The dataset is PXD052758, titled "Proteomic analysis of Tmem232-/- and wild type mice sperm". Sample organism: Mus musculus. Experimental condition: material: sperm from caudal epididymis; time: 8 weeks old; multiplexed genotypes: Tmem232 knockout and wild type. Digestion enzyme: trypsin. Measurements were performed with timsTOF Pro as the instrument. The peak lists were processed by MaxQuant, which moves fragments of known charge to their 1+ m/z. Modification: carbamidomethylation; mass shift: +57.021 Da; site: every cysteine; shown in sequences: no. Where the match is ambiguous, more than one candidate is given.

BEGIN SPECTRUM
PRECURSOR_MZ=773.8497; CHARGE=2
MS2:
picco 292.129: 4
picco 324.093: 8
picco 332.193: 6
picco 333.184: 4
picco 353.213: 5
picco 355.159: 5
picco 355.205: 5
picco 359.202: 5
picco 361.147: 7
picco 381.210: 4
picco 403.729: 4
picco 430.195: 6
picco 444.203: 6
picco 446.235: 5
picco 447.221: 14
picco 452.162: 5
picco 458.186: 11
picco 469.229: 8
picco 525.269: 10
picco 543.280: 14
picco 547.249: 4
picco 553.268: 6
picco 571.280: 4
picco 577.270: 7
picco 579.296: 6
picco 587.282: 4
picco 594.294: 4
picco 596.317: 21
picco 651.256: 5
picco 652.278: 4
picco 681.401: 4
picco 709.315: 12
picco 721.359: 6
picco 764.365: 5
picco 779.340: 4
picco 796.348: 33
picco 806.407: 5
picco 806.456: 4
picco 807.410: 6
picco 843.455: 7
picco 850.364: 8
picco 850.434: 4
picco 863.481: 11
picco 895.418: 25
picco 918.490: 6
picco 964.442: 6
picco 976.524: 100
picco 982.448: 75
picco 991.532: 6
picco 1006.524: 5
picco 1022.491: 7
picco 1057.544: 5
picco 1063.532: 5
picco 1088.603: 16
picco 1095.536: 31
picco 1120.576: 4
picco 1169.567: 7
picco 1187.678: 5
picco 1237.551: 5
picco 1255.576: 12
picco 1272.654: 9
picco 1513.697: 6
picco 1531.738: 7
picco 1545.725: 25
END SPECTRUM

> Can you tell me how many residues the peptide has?
Residues: 14.

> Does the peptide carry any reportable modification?
No.

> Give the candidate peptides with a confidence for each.
GAYCLSVSDFDNAK 0.99

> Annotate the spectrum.
y(3) at 332.19, y(4) at 447.22, y(5) at 594.29, y(6) at 709.32, y(7) at 796.35, y(8) at 895.42, y(9) at 982.45, y(10) at 1095.54, y(11) at 1255.58, b(3) at 292.13, b(4) at 452.16, b(6) at 652.28, y(4)-NH3 at 430.20, y(5)-NH3 at 577.27, y(9)-H2O at 964.44, y(11)-H2O at 1237.55

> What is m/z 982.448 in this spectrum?
At m/z 982.448 the ion is y(9), which denotes the last 9 residues (SVSDFDNAK), charge 1+.

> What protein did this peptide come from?
Proto-oncogene tyrosine-protein kinase Src (Src, P05480), residues 184 to 197.

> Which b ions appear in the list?
b3, b4 and b6.